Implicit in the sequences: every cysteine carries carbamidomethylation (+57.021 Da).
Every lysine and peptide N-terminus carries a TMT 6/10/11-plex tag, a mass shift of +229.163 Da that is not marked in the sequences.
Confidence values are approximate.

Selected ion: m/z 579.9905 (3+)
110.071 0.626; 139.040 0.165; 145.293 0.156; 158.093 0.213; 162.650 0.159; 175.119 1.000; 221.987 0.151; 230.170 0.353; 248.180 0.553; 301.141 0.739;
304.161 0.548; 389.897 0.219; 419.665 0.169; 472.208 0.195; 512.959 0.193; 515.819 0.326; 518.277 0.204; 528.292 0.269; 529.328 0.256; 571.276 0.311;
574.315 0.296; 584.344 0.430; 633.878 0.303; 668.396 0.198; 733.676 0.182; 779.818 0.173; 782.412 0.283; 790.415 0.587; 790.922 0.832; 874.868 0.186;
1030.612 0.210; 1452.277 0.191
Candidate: KGASVEHVCHR 90%
Formula: C68[13C]8H126N22[15N]2O20S
Monoisotopic mass: 1736.9510 Da
Error: -0.8 ppm
Share of listed intensity explained: 43%
Backbone bonds with an ion: 4 of 10
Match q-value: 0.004
Order not fixed by the main ion series: K1-E6, C9-H10
Fragment ions:
175.12 y(1)
472.21 y(3)
571.28 y(4)
1030.61 b(6)
515.82 b(6) 2+
584.34 b(7) 2+
633.88 b(8) 2+
782.41 b(10) 2+
158.09 y(1)-NH3
574.32 prec-NH3 3+
110.07 immonium H
230.17 intact tag

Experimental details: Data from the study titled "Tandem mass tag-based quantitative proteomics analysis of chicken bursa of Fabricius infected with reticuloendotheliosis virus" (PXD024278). Sample: Gallus gallus. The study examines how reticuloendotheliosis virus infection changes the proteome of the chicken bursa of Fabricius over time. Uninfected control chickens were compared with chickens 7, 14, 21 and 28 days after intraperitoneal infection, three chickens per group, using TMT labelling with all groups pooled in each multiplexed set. Sample details: strain: specific-pathogen-free chicken; material: bursa of Fabricius; fraction: 8. Digest: trypsin. Instrument: Q Exactive Plus, HCD.